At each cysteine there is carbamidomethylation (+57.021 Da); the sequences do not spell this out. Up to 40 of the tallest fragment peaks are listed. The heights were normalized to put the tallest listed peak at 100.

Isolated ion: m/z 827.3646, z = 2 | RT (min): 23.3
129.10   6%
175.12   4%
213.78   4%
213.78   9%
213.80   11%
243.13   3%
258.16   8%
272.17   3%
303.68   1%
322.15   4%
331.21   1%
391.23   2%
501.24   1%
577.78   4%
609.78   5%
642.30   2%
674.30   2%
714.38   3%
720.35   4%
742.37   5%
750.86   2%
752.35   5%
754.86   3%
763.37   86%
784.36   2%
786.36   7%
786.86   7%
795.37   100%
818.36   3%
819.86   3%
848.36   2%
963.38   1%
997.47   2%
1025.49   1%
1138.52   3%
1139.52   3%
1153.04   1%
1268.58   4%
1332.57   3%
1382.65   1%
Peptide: IEEVRDAM[Oxidation]ENEM[Oxidation]R (90%)
PTMs: oxidation on M8 and oxidation on M12 | Formula: C64H108N20O27S2 | Calculated mass: 1652.7134 Da | Precursor mass error: +0.7 ppm | Intensity explained: 44% | Backbone bonds with an ion: 4 of 12 | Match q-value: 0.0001 | Source protein: MICOS complex subunit MIC60 (IMMT, Q16891) | Location: 468-480
Fragment assignments:
129.10   6% (n/a)
175.12   4% (y1)
213.78   4% (n/a)
213.78   9% (n/a)
213.80   11% (n/a)
243.13   3% (b2)
258.16   8% (y2-CH4SO)
272.17   3% (n/a)
303.68   1% (n/a)
322.15   4% (y2)
331.21   1% (n/a)
391.23   2% (n/a)
501.24   1% (y4-CH4SO)
577.78   4% (n/a)
609.78   5% (n/a)
642.30   2% (n/a)
674.30   2% (n/a)
714.38   3% (a6)
720.35   4% (n/a)
742.37   5% (b6)
750.86   2% (n/a)
752.35   5% (n/a)
754.86   3% (n/a)
763.37   86% (n/a)
784.36   2% (n/a)
786.36   7% (n/a)
786.86   7% (n/a)
795.37   100% (precursor-CH4SO²⁺)
818.36   3% (precursor-H2O²⁺)
819.86   3% (n/a)
848.36   2% (y7-CH4SO)
963.38   1% (y8-CH4SO)
997.47   2% (n/a)
1025.49   1% (b9-CH4SO)
1138.52   3% (n/a)
1139.52   3% (n/a)
1153.04   1% (n/a)
1268.58   4% (b11-CH4SO)
1332.57   3% (b11)
1382.65   1% (n/a)

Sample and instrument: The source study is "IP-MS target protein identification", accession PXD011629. Digestion: trypsin. Fragment ions were generated by HCD.